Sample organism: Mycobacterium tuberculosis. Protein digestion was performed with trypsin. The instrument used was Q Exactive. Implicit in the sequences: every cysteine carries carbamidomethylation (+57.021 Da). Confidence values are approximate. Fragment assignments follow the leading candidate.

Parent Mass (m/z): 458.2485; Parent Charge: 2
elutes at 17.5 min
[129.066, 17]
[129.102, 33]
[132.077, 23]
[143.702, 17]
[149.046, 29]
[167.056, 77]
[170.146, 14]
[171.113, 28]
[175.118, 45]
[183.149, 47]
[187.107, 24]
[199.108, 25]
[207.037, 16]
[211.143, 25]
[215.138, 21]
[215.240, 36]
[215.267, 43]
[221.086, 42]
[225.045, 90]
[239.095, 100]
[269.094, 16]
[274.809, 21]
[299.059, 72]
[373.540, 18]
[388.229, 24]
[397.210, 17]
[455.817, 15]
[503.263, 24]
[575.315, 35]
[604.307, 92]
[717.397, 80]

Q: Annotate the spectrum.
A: 175.118 (y1), 388.229 (y4), 503.263 (y5), 604.307 (y6), 717.397 (y7), 199.108 (b2), 171.113 (a2)

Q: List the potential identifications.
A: TPLTDAAAR
Confidence: 99%

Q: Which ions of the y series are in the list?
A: y1, y4, y5, y6 and y7.